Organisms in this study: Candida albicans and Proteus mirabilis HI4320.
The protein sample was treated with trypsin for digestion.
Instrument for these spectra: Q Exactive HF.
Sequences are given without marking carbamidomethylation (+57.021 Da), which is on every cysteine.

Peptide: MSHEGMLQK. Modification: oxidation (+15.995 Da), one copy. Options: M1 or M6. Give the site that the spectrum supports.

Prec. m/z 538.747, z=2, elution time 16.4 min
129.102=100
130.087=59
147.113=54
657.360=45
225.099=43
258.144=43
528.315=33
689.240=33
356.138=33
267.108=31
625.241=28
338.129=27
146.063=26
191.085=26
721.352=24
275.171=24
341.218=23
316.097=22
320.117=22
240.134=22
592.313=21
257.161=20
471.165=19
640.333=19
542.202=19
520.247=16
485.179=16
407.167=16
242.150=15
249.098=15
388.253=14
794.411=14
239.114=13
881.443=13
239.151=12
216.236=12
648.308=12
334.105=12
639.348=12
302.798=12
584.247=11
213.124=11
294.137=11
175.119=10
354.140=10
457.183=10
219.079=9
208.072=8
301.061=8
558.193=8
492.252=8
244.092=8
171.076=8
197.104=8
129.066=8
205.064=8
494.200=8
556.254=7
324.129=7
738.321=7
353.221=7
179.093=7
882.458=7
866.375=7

Localization to M6 is in line with b3+ at 356.138, y5+ at 592.313 and y6+ at 721.352; localization to M1 is not. It sits on M6: MSHEGM[+15.9949]LQK.

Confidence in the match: 99%
Peaks accounted for: 129.102 y1-H2O+ | 130.087 y1-NH3+ | 147.113 y1+ | 191.085 a2+ | 219.079 b2+ | 257.161 y2-H2O+ | 258.144 y2-NH3+ | 275.171 y2+ | 316.097 EGM[+15.9949]-H2O internal | 324.129 HEG internal | 334.105 EGM[+15.9949] internal | 338.129 b3-H2O+ | 354.140 SHE internal | 356.138 b3+ | 388.253 y3+ | 457.183 b8-NH3++ | 471.165 HEGM[+15.9949] internal | 485.179 b4+ | 528.315 y5-CH4SO+ | 542.202 b5+ | 592.313 y5+ | 625.241 b6-CH4SO+ | 657.360 y6-CH4SO+ | 689.240 b6+ | 721.352 y6+ | 738.321 b7-CH4SO+ | 794.411 y7-CH4SO+ | 881.443 y8-CH4SO+